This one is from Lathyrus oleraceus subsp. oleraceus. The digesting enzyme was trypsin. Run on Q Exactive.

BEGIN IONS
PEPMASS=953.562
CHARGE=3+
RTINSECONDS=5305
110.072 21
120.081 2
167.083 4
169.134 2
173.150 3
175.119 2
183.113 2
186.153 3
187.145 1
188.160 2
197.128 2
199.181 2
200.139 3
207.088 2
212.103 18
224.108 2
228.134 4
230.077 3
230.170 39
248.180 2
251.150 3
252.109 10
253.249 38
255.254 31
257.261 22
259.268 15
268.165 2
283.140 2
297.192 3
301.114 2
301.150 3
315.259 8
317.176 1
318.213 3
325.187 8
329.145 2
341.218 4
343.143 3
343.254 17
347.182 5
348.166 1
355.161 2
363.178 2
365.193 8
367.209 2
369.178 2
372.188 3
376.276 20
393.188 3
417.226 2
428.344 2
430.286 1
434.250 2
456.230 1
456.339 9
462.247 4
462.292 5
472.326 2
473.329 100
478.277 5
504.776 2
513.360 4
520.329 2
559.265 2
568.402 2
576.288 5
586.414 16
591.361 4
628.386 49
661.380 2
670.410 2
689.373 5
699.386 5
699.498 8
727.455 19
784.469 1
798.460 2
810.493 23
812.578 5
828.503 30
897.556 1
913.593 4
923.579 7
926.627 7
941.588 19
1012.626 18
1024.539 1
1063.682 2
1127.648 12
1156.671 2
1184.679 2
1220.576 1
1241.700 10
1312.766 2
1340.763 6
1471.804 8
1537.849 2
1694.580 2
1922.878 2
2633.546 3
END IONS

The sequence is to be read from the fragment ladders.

With a charge of 3+, the precursor at m/z 953.562 amounts to 2857.664 Da as a neutral molecule.

y series, read from the C-terminus, beginning at water plus a proton (19.018):
y1 376.276: +357.258 = K(+229.16)
y2 473.329: +97.053 = P
y3 586.414: +113.085 = L/I
y4 699.498: +113.084 = L/I
y5 812.578: +113.080 = L/I
y6 926.627: +114.049 = N
y7 1063.682: +137.055 = H
Delta mass, final y ion to intact peptide (MH+): 1794.99 = unidentified residues

The b ions, taken from the N-terminus, build up from a proton (1.007):
b1 343.254: +342.247 = L/I with the terminal +229.16
b2 456.339: +113.085 = L/I
b3 513.360: +57.021 = G
b4 628.386: +115.026 = D
b5 727.455: +99.069 = V
b6 828.503: +101.048 = T
b7 941.588: +113.085 = L/I
b8 1012.626: +71.038 = A
b9 1127.648: +115.022 = D
b10 1184.679: +57.031 = G
b11 1241.700: +57.021 = G
b12 1340.763: +99.063 = V
b13 1471.804: +131.041 = M

b 1471.804 plus y 1063.682 differs from the neutral mass plus two protons by 324.19 = unidentified residues

Partial sequence: (tmt)-LLGDVTLADGGVM<gap 324.19>HNLLLPK(tmt). I and L are not distinguished.

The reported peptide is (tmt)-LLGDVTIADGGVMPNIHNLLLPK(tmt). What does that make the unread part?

PNI weighs 324.180, for the gap of 324.19.
Its calculated mass is 2857.651 Da, and the precursor gives 2857.664.

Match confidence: 0.99
What each peak is:
m/z 473.329: y2
m/z 628.386: b4
m/z 230.170: whole tag
m/z 828.503: b6
m/z 810.493: b6-H2O
m/z 110.072: imm H
m/z 376.276: y1
m/z 941.588: b7
m/z 727.455: b5
m/z 212.103: internal PN
m/z 1012.626: b8
m/z 343.254: b1
m/z 586.414: y3
m/z 1127.648: b9
m/z 1241.700: b11
m/z 252.109: internal HN
m/z 456.339: b2
m/z 315.259: a1
m/z 699.498: y4
m/z 1471.804: b13
m/z 365.193: internal NIH
m/z 325.187: internal PNI
m/z 923.579: b7-H2O
m/z 926.627: y6
m/z 1340.763: b12
m/z 478.277: internal IHNL
m/z 576.288: internal PNIHN
m/z 812.578: y5
m/z 689.373: internal PNIHNL
m/z 341.218: internal NLL
m/z 228.134: internal NI
m/z 913.593: a7
m/z 513.360: b3
m/z 462.247: internal PNIH
m/z 230.077: internal DGG
m/z 251.150: internal IH
m/z 200.139: internal NI-CO
m/z 343.143: internal MPN
m/z 1063.682: y7
m/z 1312.766: a12
m/z 568.402: y3-H2O
m/z 428.344: a2
m/z 1184.679: b10
m/z 1156.671: a10
m/z 329.145: internal DGGV
m/z 301.114: internal ADGG
m/z 456.230: internal MPNI